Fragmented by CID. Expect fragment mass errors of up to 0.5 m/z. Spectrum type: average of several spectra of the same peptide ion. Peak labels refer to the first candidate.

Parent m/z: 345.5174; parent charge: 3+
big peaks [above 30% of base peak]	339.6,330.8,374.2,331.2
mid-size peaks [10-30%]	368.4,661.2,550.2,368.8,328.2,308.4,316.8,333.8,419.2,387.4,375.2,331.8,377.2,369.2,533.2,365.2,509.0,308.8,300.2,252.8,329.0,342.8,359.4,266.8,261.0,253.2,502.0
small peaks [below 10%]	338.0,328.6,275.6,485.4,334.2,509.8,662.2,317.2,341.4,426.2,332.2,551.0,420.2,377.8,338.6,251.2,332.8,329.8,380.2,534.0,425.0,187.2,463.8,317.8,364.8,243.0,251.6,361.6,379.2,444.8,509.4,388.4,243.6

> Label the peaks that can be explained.
261.0  y2
308.8  y6++ or y9+++
330.8  b7++
339.6  precursor-H2O+++
374.2  y3
375.2  y3 M+1
377.2  y7++
419.2  b4
444.8  b9++
533.2  b6
661.2  b7
662.2  b7 M+1

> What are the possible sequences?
{"E[-18.0106]GIHGGQLNK": 0.95}

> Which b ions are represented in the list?
b4, b6, b7 and b9.